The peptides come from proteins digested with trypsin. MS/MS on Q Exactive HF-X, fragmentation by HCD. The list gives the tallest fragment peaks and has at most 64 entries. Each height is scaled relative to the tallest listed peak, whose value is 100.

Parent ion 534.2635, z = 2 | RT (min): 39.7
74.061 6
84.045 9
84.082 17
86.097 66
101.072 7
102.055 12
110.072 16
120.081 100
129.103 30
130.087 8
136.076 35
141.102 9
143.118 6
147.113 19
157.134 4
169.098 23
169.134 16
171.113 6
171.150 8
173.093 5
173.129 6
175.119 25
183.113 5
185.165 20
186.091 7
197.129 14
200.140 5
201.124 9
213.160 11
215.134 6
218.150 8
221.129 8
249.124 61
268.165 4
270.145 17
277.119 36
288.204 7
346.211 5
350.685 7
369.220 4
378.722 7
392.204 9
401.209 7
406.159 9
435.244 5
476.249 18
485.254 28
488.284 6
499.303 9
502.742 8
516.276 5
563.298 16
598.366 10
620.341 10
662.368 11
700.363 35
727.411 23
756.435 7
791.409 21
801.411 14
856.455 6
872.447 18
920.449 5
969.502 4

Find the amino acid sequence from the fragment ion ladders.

The precursor ion (m/z 534.2635, charge 2+) has a neutral mass of 1066.512 Da.

Start at 19.018 (water plus a proton) and follow the y series from the C-terminus:
y1 175.119: +156.101 = R
y2 288.204: +113.085 = L/I
y3 435.244: +147.040 = M(+15.99)
y4 563.298: +128.054 = Q
y5 662.368: +99.070 = V
y6 791.409: +129.041 = E
y7 920.449: +129.040 = E
MH+ exceeds the last y ion by 147.07, corresponding to F

b ions: N-terminus first, starting mass one proton (1.007):
b2 277.119: +276.112 = a gap consistent with E + F
b3 406.159: +129.040 = E

Matched to FEEVQM(+15.99)LR, 1066.512 Da calc. Telling L from I takes more than these masses.

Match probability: 99%
Annotated peaks: 175.119 y1 +R | 288.204 y2 +L | 435.244 y3 +M(+15.99) | 563.298 y4 +Q | 662.368 y5 +V | 791.409 y6 +E | 920.449 y7 +E | 277.119 b2 +FE | 406.159 b3 +E | 499.303 y4-CH4SO | 598.366 y5-CH4SO | 727.411 y6-CH4SO | 856.455 y7-CH4SO | 249.124 a2 | 84.045 Imm-E-H2O | 86.097 Imm-L/I | 101.072 Imm-Q | 102.055 Imm-E | 120.081 Imm-F
Probable second peptide in the scan: VPATPDEALR (2+), giving 197.129 b2 | 268.165 b3 | 488.284 y4 | 700.363 y6 | 801.411 y7 | 872.447 y8 | 969.502 y9